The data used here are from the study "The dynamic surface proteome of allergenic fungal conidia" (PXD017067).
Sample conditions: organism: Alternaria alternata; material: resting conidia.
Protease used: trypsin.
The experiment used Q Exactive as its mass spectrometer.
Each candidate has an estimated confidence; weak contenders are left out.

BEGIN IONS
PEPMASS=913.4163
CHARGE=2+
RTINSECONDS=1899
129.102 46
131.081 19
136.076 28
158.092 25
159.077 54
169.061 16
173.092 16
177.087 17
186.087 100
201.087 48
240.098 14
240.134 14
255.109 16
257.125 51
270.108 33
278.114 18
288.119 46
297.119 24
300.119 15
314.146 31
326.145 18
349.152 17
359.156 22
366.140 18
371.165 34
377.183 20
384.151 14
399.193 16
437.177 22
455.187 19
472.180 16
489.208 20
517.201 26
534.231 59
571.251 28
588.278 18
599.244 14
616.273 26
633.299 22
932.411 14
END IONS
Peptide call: NAANYVSETVQGQSAEAS
Probability correct: 90%
Modified residues: none; Molecular formula: C74H116N22O32; Precursor error: +3.0 ppm; Bonds covered: 6 of 17; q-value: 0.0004; Neutral mass: 1824.818 Da; Termini: one end was not made by the enzyme
Matched peaks:
- b2, 186.09
- b5, 534.23
- y2-H2O, 159.08
- b3, 257.13
- internal AE, 201.09
- y3-H2O, 288.12
- b4, 371.17
- internal QGQ, 314.15
- immonium Y, 136.08
- b5-NH3, 517.20
- b6-NH3, 616.27
- a2, 158.09
- y4-H2O, 359.16
- b6, 633.30
- internal NYV, 377.18
- internal NY, 278.11
- internal ANY, 349.15
- y2, 177.09
- b2-NH3, 169.06
- internal AE-CO, 173.09
- b3-NH3, 240.10
- b9-H2O, 932.41